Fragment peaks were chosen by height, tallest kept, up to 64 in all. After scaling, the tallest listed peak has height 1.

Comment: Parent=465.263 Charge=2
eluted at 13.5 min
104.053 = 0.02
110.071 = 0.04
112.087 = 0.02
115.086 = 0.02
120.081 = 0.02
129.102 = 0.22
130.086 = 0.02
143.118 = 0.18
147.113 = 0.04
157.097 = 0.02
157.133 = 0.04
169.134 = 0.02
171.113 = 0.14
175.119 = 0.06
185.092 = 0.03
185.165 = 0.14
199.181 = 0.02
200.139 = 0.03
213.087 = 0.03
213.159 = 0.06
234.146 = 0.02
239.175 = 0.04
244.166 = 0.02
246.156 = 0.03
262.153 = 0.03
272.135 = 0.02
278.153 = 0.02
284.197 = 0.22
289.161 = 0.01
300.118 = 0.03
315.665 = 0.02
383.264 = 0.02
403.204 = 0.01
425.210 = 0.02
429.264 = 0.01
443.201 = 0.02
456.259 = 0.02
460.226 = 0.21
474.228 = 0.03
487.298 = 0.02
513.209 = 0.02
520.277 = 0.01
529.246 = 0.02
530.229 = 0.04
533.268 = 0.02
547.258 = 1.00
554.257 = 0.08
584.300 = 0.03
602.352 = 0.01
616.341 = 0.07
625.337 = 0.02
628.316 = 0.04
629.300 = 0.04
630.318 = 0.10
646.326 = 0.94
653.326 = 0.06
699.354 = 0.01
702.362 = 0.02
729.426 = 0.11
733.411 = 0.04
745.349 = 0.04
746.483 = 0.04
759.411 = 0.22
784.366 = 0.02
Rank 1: GLIVSGNNR
Match probability: 50%
Not ruled out: GIIVSGNNR [50%]
Precursor neutral mass: 928.511 Da
Peak assignments for the leading candidate:
104.053 = 0.02 (n/a)
110.071 = 0.04 (n/a)
112.087 = 0.02 (imm(R-NH3))
115.086 = 0.02 (n/a)
120.081 = 0.02 (n/a)
129.102 = 0.22 (n/a)
130.086 = 0.02 (n/a)
143.118 = 0.18 (a2)
147.113 = 0.04 (n/a)
157.097 = 0.02 (n/a)
157.133 = 0.04 (n/a)
169.134 = 0.02 (n/a)
171.113 = 0.14 (b2)
175.119 = 0.06 (y1)
185.092 = 0.03 (n/a)
185.165 = 0.14 (int(IV-CO))
199.181 = 0.02 (n/a)
200.139 = 0.03 (n/a)
213.087 = 0.03 (n/a)
213.159 = 0.06 (int(IV))
234.146 = 0.02 (n/a)
239.175 = 0.04 (n/a)
244.166 = 0.02 (n/a)
246.156 = 0.03 (n/a)
262.153 = 0.03 (n/a)
272.135 = 0.02 (y2-NH3)
278.153 = 0.02 (n/a)
284.197 = 0.22 (b3)
289.161 = 0.01 (y2)
300.118 = 0.03 (n/a)
315.665 = 0.02 (n/a)
383.264 = 0.02 (b4)
403.204 = 0.01 (y3)
425.210 = 0.02 (n/a)
429.264 = 0.01 (n/a)
443.201 = 0.02 (y4-NH3)
456.259 = 0.02 (parent-H2O 2+)
460.226 = 0.21 (y4)
474.228 = 0.03 (n/a)
487.298 = 0.02 (n/a)
513.209 = 0.02 (n/a)
520.277 = 0.01 (n/a)
529.246 = 0.02 (y5-H2O)
530.229 = 0.04 (y5-NH3)
533.268 = 0.02 (n/a)
547.258 = 1.00 (y5)
554.257 = 0.08 (n/a)
584.300 = 0.03 (n/a)
602.352 = 0.01 (n/a)
616.341 = 0.07 (n/a)
625.337 = 0.02 (n/a)
628.316 = 0.04 (y6-H2O)
629.300 = 0.04 (y6-NH3)
630.318 = 0.10 (n/a)
646.326 = 0.94 (y6)
653.326 = 0.06 (n/a)
699.354 = 0.01 (n/a)
702.362 = 0.02 (n/a)
729.426 = 0.11 (n/a)
733.411 = 0.04 (n/a)
745.349 = 0.04 (n/a)
746.483 = 0.04 (n/a)
759.411 = 0.22 (y7)
784.366 = 0.02 (n/a)

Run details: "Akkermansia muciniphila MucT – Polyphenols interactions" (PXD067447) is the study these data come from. Sample source (organism): Akkermansia muciniphila ATCC BAA-835. Sample details: strain: MucT (ATCC BAA-835); material: cells; medium: basal medium; treatment: vehicle control; time: 12 h. Cleavage enzyme: trypsin. Tandem mass spectra were obtained on Orbitrap Exploris 480 by means of HCD fragmentation.